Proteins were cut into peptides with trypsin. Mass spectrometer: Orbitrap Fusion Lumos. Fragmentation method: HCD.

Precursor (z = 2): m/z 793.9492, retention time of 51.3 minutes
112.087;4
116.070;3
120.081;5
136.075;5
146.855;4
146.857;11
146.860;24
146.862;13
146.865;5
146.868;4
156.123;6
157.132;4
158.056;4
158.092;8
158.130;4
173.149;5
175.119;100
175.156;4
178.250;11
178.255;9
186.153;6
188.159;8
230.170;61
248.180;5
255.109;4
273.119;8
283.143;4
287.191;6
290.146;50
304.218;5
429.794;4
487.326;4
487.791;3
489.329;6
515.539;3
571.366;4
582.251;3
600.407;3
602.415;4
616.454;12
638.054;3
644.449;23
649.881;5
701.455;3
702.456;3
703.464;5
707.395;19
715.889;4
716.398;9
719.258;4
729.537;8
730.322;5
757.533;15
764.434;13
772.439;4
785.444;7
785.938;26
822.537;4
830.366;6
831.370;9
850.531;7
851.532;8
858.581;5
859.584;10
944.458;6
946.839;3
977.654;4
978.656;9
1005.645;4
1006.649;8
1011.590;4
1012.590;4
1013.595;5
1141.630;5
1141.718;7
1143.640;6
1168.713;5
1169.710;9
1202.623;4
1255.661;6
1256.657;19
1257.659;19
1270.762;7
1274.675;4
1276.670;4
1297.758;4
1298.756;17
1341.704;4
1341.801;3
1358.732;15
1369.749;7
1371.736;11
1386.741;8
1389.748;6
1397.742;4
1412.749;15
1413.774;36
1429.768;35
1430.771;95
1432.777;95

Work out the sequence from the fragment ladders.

A neutral mass of 1585.884 Da follows from the precursor at m/z 793.9492 with charge 2+.

y ions read from the C-terminal end; the starting point is water plus a proton (19.018):
y1 175.119: +156.101 = R
y2 290.146: +115.027 = D
y4 582.251: +292.105 = a gap, perhaps E + Y
y6 830.366: +248.115 = a gap, perhaps F + T
From the final y ion to the full peptide (MH+): 756.53 = an unresolved gap

For the b series, read from the N-terminus and start from a proton (1.007):
b1 287.191: +286.184 = G with the terminal +229.16
b2 644.449: +357.258 = K(+229.16)
b3 757.533: +113.084 = L/I
b4 858.581: +101.048 = T
b5 1005.645: +147.064 = F
b6 1168.713: +163.068 = Y
b7 1297.758: +129.045 = E
From: last b ion; to: whole peptide (MH+ - H2O); difference: 271.12 = a gap, perhaps D + R

[TMT6plex]-GK[TMT6plex]ITFYEDR matches; calculated mass 1585.887 Da. These steps cannot tell L from I.

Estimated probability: 0.99
Assigned peaks: 112.09: imm. R-17 | 120.08: imm. F | 136.08: imm. Y | 158.09: y1-17 | 175.12: y1 | 230.17: intact tag | 273.12: y2-17 | 287.19: b1 | 290.15: y2 | 429.79: b4(2+) | 582.25: y4 | 616.45: a2 | 644.45: b2 | 729.54: a3 | 757.53: b3 | 785.44: precursor-17(2+) | 830.37: y6 | 858.58: b4 | 977.65: a5 | 1005.65: b5 | 1168.71: b6 | 1297.76: b7